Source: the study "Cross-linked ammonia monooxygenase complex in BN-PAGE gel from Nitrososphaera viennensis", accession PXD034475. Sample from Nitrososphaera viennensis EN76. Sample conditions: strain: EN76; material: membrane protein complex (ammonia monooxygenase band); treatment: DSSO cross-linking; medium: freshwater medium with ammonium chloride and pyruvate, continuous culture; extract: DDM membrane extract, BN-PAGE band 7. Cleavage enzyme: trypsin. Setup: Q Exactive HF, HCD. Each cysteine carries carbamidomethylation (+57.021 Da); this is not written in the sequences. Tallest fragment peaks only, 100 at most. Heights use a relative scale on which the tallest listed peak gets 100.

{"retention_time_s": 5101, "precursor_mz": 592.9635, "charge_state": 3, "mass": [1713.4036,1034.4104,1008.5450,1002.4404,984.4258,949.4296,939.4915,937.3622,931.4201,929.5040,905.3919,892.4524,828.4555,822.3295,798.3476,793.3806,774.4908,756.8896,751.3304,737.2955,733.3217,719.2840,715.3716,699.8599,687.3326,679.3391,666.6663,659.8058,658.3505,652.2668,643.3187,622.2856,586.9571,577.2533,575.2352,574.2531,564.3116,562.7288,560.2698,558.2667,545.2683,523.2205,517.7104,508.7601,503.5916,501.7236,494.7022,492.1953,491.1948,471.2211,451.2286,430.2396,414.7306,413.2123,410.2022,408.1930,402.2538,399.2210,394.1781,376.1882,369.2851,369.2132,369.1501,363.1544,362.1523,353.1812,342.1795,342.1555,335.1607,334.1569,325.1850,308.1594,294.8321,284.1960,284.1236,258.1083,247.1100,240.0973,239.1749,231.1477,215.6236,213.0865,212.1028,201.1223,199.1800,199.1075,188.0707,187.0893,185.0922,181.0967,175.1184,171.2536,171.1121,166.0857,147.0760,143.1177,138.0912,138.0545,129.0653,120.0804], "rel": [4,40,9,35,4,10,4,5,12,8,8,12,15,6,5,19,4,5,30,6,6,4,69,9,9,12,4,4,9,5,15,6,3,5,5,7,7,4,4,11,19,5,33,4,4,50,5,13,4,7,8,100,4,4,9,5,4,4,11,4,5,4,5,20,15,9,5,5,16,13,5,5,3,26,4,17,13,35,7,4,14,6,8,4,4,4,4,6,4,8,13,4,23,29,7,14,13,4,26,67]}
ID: VM(ox)FLDEPTLGLDPASR
Confidence: 99%
Mods: oxidation on M2 | Formula: C78H125N19O26S | Theoretical neutral mass: 1775.8764 Da | Intensity explained: 40% | Backbone bonds with an ion: 11 of 15 | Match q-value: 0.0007 | Protein: ABC efflux transporter, ATP-binding protein, Drug Exporter-1 (DrugE1) Family (NVIE_025090, A0A060HMQ6) | Protein's organism: Nitrososphaera viennensis | Observed mass: 1775.869 Da | Residues the ladder does not order: V1-M2, L4-D5, P13-S15
What each peak is:
| m/z | ion |
|---|---|
| 120.0804 | immonium F |
| 175.1184 | y1 |
| 215.6236 | y4(2+) |
| 247.1100 | b2 |
| 284.1236 | int(DPA) |
| 284.1960 | int(LGL) |
| 369.2132 | int(PTLG) |
| 376.1882 | int(FLD) |
| 394.1781 | b3 |
| 399.2210 | int(LGLD) |
| 408.1930 | int(M(ox)FL) |
| 413.2123 | y4-NH3 |
| 414.7306 | y8(2+) |
| 430.2396 | y4 |
| 523.2205 | int(M(ox)FLD) |
| 545.2683 | y5 |
| 586.9571 | parent-H2O(3+) |
| 622.2856 | b5 |
| 658.3505 | y6 |
| 687.3326 | b6-CH4SO |
| 715.3716 | y7 |
| 733.3217 | b6-H2O |
| 751.3304 | b6 |
| 756.8896 | y14-H2O(2+) |
| 828.4555 | y8 |
| 929.5040 | y9 |
| 931.4201 | b8-H2O |
| 949.4296 | b8 |
| 1008.5450 | y10-H2O |